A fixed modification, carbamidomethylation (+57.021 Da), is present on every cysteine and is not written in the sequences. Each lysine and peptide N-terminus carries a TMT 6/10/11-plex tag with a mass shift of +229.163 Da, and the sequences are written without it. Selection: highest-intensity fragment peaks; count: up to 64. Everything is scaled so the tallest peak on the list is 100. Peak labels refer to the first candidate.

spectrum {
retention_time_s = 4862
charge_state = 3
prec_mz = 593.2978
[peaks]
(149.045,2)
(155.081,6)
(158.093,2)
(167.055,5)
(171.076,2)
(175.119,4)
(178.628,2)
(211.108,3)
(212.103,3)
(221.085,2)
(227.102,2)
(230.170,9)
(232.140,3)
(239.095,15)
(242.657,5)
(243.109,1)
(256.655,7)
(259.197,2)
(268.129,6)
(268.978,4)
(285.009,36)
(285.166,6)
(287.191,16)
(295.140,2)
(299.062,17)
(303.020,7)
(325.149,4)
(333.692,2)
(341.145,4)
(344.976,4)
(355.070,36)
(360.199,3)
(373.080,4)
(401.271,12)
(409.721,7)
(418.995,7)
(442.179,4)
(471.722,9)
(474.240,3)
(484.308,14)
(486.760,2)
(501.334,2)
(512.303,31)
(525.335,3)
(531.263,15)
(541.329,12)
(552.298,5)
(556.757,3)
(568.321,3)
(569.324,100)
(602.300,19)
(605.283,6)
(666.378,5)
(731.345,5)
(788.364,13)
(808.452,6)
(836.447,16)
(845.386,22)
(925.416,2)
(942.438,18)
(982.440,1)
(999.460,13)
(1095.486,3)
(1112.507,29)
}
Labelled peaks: {"int(GP)": 155.081, "y1-NH3": 158.093, "int(P(ox)G)": 171.076, "y1": 175.119, "int(PP(ox))": 211.108, "int(GPG)": 212.103, "tag ion": 230.170, "y2": 232.140, "int(NQ)": 243.109, "a1": 259.197, "int(GPP(ox))": 268.129, "b1": 287.191, "int(GPP(ox)G)": 325.149, "int(PGGE)": 341.145, "y3": 360.199, "y10++": 471.722, "y4": 474.240, "a3": 484.308, "b3": 512.303, "y5": 531.263, "a4": 541.329, "b4-NH3": 552.298, "y12++": 556.757, "b4": 569.324, "y6": 602.300, "y13++": 605.283, "b5": 666.378, "y7": 731.345, "y8": 788.364, "a7": 808.452, "b7": 836.447, "y9": 845.386, "y10-NH3": 925.416, "y10": 942.438, "y11-NH3": 982.440, "y11": 999.460, "y12-NH3": 1095.486, "y12": 1112.507}
Best hit: GPQGPP(ox)GPGGEAGNQGR - strong
Precursor mass error: +0.5 ppm
Matched intensity: 68%
Cleavages seen: 15 of 16
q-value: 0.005
Neutral mass: 1776.872 Da
Order not shown by the fragments: P2-Q3

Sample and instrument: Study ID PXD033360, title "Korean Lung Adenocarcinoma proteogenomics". Species: Homo sapiens. Experimental condition: material: lung tissue; clinical group: never-smoker lung adenocarcinoma without EGFR or ALK alteration; extract: tryptic peptides, high-pH reversed-phase fraction, global proteome; fraction: 16. Enzyme used for proteolysis: trypsin. Instrument: Q Exactive; fragmentation: HCD.